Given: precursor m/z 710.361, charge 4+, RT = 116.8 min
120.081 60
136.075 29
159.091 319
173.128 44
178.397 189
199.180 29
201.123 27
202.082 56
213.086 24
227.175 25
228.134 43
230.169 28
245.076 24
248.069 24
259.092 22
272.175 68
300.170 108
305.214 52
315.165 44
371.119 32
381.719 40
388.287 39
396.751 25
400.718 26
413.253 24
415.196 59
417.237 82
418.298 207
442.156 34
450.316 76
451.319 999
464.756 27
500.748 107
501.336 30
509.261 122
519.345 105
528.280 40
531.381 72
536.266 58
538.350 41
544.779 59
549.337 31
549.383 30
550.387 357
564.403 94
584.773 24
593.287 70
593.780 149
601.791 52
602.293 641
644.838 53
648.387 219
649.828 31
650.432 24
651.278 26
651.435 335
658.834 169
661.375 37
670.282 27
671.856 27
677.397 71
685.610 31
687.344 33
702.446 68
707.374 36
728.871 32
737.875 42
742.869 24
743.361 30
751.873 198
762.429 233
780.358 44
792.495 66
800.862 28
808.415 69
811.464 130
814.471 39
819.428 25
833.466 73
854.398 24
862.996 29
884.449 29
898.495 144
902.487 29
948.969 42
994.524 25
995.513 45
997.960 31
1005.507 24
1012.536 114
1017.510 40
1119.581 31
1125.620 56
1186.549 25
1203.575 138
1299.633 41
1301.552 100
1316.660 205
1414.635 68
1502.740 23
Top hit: [TMTpro]-ITENAS[Phospho]DADLWLLNSC[Carbamidomethyl]TVK[TMTpro]
Confidence: 99%
Formula: C108[13C]14H199N26[15N]4O42PS
Theoretical neutral mass: 2837.4168 Da
Intensity explained: 55%
Backbone bonds with an ion: 14 of 18
From protein: Threonylcarbamoyladenosine tRNA methylthiotransferase (CDKAL1, Q5VV42)
Protein positions: 94-112
Precursor neutral mass: 2837.415 Da
Fragment annotation: 159.091 is immonium W, 173.128 is int(TV-CO), 199.180 is int(LL-CO), 201.123 is int(TV), 202.082 is int(NS), 227.175 is int(LL), 228.134 is int(LN), 248.069 is int(SC[Carbamidomethyl]), 272.175 is int(LW-CO), 300.170 is int(LW), 305.214 is cleaved tag, 315.165 is int(LNS), 413.253 is int(LWL), 415.196 is int(DLW), 418.298 is b1, 451.319 is y1, 501.336 is b2-H2O, 519.345 is b2, 528.280 is int(DLWL), 550.387 is y2, 648.387 is b3, 651.435 is y3, 762.429 is b4, 811.464 is y4, 833.466 is b5, 898.495 is y5, 902.487 is b6-H3PO4, 994.524 is y6-H2O, 995.513 is y6-NH3, 1012.536 is y6, 1017.510 is b7-H3PO4, 1125.620 is y7, 1203.575 is b9-H3PO4, 1301.552 is b9, 1316.660 is b10-H3PO4, 1414.635 is b10, 1502.740 is b11-H3PO4

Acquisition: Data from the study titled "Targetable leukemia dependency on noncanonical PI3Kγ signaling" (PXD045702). Organism of origin: Homo sapiens. Sample conditions: extract: phosphopeptide enrichment (Fe-NTA). Protease: trypsin. Recorded with HCD fragmentation (instrument: Orbitrap Fusion Lumos).